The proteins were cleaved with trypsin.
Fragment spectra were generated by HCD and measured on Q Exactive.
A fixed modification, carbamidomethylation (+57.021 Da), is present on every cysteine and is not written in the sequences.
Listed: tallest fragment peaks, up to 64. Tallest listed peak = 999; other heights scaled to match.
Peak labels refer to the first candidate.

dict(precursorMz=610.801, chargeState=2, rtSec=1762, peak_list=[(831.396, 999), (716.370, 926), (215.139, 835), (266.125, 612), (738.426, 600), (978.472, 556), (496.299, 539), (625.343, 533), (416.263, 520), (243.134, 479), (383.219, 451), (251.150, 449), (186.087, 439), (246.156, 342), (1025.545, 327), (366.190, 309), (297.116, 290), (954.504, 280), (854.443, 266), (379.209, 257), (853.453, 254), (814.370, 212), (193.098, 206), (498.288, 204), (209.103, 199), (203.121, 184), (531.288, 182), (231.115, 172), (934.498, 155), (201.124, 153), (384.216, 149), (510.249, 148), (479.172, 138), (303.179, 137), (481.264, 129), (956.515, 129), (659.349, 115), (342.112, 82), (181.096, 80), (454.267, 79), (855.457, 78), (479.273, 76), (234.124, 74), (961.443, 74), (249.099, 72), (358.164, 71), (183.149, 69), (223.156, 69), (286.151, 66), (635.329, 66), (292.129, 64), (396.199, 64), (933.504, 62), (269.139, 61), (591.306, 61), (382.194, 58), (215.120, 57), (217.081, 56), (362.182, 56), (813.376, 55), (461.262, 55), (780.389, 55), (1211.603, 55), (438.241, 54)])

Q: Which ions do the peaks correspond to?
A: 303.179 = y2+ +QR, 416.263 = y3+ +L, 531.288 = y4+ +D, 659.349 = y5+ +Q, 716.370 = y6+ +G, 831.396 = y7+ +N[+0.9840], 978.472 = y8+ +F, 243.134 = b2+ +LE, 286.151 = y2-NH3+, 814.370 = y7-NH3+, 961.443 = y8-NH3+, 215.139 = a2+

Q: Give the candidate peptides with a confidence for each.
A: {"LEFN[+0.9840]GQDLQR": "99%"}

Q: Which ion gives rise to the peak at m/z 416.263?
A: Peak m/z 416.263 -> y3+: the last 3 residues (LQR), charge 1+.

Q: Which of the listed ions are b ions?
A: b2.